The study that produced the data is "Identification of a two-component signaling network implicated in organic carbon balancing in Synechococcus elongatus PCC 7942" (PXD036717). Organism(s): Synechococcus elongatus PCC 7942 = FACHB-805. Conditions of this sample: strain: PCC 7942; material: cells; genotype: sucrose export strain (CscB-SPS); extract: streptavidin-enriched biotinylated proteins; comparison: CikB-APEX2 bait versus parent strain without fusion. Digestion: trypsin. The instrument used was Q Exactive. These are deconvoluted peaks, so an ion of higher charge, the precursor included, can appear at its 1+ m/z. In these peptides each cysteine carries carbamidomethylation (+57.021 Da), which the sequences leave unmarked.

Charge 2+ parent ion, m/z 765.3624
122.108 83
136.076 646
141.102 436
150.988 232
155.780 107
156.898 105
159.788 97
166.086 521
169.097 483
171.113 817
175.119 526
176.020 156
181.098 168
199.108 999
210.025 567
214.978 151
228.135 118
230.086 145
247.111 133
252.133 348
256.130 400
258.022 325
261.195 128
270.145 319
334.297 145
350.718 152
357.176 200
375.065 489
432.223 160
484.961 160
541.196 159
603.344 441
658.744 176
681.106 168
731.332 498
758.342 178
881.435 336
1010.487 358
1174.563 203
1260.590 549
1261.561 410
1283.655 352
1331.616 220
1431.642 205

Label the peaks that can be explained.
y1 +R (175.12), y5 (603.34), y7 +YN(deam) (881.44), y8 +E (1010.49), y10 +SY (1260.59), y11 +A (1331.62), b2 +TP (199.11), b3 +A (270.15), b4 +S (357.18), y7-H2O++ (432.22), b2-H2O (181.10), b3-H2O (252.13), a2 (171.11), int(PA-CO) (141.10), int(PA) (169.10), int(PAS) (256.13), Imm-Y (136.08)

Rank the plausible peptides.
TPASYEYN(deam)VEVTR
Confidence: secure

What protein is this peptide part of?
Fructose-1,6-bisphosphate aldolase (cbbA, Q8VW88), residues 114 to 126.

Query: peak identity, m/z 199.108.
The identity of the m/z 199.108 peak is b2: the first 2 residues (TP), charge 1+.

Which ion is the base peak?
What appears at m/z 199.108 is b2, namely the first 2 residues (TP), charge 1+.

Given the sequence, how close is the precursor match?
m/z (calc) = 765.3596; error = +3.7 ppm.